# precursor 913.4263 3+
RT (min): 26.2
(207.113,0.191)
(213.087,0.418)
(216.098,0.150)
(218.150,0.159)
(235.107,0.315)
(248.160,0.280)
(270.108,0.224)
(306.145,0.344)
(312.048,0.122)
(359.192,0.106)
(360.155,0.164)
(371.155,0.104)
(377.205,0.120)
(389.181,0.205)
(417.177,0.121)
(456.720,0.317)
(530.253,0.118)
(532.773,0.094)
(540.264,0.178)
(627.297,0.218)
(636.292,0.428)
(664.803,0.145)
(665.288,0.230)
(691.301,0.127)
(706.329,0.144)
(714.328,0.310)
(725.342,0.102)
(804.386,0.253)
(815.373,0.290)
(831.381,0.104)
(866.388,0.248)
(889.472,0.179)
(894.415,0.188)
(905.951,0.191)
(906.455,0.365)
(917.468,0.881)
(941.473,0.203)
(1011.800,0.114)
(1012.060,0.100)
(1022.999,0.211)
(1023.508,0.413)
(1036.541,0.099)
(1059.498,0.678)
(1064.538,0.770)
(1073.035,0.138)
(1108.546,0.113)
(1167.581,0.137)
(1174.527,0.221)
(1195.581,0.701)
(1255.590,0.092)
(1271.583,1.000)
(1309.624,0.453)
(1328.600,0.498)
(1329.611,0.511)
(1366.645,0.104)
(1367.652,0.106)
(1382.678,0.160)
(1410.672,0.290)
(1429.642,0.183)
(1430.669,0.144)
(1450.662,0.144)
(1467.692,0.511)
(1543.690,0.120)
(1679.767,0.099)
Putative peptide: SSSTGDRILFMNTGPDFPTSSYETK
Estimated probability: 0.99
PTMs: none
Molecular formula: C118H180N30O43S
Monoisotopic mass: 2737.2541 Da
Mass error: +1.1 ppm
Share of listed intensity explained: 75%
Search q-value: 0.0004
Source protein: TonB-dependent outer membrane receptor ChvT (chvT, A0A0H3CCA6)
Position in protein: 669-693
Protein's organism: Caulobacter vibrioides
Residues the ladder does not order: S1-R7, T24-K25
Matched peaks:
(207.113,0.191) "none"
(213.087,0.418) "int PD"
(216.098,0.150) "int NT"
(218.150,0.159) "none"
(235.107,0.315) "none"
(248.160,0.280) "y2"
(270.108,0.224) "int GPD"
(306.145,0.344) "none"
(312.048,0.122) "none"
(359.192,0.106) "y3-H2O"
(360.155,0.164) "int PDF"
(371.155,0.104) "int TGPD"
(377.205,0.120) "y3"
(389.181,0.205) "none"
(417.177,0.121) "int GPDF"
(456.720,0.317) "y8++"
(530.253,0.118) "y9++"
(532.773,0.094) "b10++"
(540.264,0.178) "y4"
(627.297,0.218) "y5"
(636.292,0.428) "y11++"
(664.803,0.145) "y12++"
(665.288,0.230) "none"
(691.301,0.127) "b7"
(706.329,0.144) "y13-H2O++"
(714.328,0.310) "y6"
(725.342,0.102) "b14-H2O++"
(804.386,0.253) "b8"
(815.373,0.290) "y7"
(831.381,0.104) "b16-H2O++"
(866.388,0.248) "none"
(889.472,0.179) "a9"
(894.415,0.188) "y8-H2O"
(905.951,0.191) "none"
(906.455,0.365) "none"
(917.468,0.881) "b9"
(941.473,0.203) "none"
(1011.800,0.114) "none"
(1012.060,0.100) "none"
(1022.999,0.211) "none"
(1023.508,0.413) "none"
(1036.541,0.099) "a10"
(1059.498,0.678) "y9"
(1064.538,0.770) "b10"
(1073.035,0.138) "none"
(1108.546,0.113) "none"
(1167.581,0.137) "a11"
(1174.527,0.221) "y10"
(1195.581,0.701) "b11"
(1255.590,0.092) "none"
(1271.583,1.000) "y11"
(1309.624,0.453) "b12"
(1328.600,0.498) "y12"
(1329.611,0.511) "y12 isotope"
(1366.645,0.104) "none"
(1367.652,0.106) "none"
(1382.678,0.160) "a13"
(1410.672,0.290) "b13"
(1429.642,0.183) "y13"
(1430.669,0.144) "none"
(1450.662,0.144) "b14-NH3"
(1467.692,0.511) "b14"
(1543.690,0.120) "y14"
(1679.767,0.099) "b16"

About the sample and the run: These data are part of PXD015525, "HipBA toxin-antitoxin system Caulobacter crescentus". Organism: Caulobacter vibrioides NA1000. The study examines three hipBA toxin-antitoxin modules in Caulobacter crescentus and their role in antibiotic persistence and phosphorylation of aminoacyl-tRNA synthetases. These runs are an initial phosphoproteome of unstressed wild-type NA1000 in exponential growth, analysed as strong cation exchange fractions enriched for phosphopeptides. The sample: strain: NA1000; material: cells; genotype: wild type; time: exponential phase; medium: PYE; extract: SCX fraction, IMAC phosphopeptide enrichment. The digestion used trypsin. Acquisition details: instrument Q Exactive, fragmentation HCD.